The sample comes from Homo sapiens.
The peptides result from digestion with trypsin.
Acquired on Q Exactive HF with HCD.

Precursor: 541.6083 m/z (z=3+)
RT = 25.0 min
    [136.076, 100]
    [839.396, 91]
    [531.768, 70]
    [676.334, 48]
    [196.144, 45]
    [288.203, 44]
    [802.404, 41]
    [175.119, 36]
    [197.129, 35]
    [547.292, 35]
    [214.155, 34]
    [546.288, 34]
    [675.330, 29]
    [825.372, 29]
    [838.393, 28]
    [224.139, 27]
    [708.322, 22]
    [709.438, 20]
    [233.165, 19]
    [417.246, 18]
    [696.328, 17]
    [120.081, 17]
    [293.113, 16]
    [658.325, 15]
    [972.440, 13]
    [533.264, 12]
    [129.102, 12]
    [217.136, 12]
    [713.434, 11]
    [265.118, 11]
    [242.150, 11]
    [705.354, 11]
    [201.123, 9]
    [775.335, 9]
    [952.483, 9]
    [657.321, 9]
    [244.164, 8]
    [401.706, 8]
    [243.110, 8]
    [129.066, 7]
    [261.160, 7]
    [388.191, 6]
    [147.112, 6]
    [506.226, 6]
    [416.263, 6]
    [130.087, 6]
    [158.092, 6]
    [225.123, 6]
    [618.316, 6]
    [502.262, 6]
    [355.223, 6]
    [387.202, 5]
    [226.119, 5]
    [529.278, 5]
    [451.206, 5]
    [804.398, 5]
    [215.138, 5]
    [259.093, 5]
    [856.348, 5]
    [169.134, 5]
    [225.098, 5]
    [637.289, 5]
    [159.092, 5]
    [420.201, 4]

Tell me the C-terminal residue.
Arginine (R)

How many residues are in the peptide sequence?
It contains 15 residues.

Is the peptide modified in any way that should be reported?
None to report.

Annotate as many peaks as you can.
175.119 is y1 +R, 288.203 is y2 +I, 416.263 is y3 +Q, 618.316 is y5 +SD, 705.354 is y6 +S, 802.404 is y7 +P, 401.706 is y7++, 637.289 is b6, 708.322 is b7 +A, 158.092 is y1-NH3, 159.092 is immonium W

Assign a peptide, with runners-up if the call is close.
WAHAGNAIPSSDQIR, probability 99%

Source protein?
Protein ERGIC-53 (LMAN1, P49257), residues 67 to 81.

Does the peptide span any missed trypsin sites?
No site was missed.

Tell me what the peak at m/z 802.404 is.
The peak at m/z 802.404 comes from y7, that is, the last 7 residues (PSSDQIR), charge 1+.